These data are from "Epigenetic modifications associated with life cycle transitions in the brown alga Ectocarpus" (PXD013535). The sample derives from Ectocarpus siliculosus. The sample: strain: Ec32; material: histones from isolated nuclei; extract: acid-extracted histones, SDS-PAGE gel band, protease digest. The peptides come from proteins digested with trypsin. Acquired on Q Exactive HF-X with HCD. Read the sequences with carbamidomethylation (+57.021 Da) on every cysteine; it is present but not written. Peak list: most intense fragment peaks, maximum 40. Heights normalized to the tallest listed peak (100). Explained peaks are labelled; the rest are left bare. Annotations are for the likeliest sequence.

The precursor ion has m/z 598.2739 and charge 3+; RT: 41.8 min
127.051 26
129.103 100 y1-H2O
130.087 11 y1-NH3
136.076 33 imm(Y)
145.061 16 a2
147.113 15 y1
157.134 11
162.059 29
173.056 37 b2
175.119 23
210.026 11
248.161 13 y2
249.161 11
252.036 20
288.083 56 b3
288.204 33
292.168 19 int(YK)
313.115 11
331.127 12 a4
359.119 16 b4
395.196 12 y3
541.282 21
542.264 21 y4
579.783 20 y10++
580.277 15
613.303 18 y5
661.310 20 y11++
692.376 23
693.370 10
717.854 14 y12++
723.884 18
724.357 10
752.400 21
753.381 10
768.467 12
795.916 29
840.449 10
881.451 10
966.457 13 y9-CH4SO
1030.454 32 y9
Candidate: GDDALYKSSDQAFM(ox)TK
Confidence in the match: firm
Elemental formula: C76H117N19O29S; Mass error: +0.7 ppm; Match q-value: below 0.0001; Protein match: Extrinsic protein in photosystem II (Esi_0099_0089, D8LUC2); Taxon: Ectocarpus siliculosus; Order not shown by the fragments: G1-D2, S8-Q11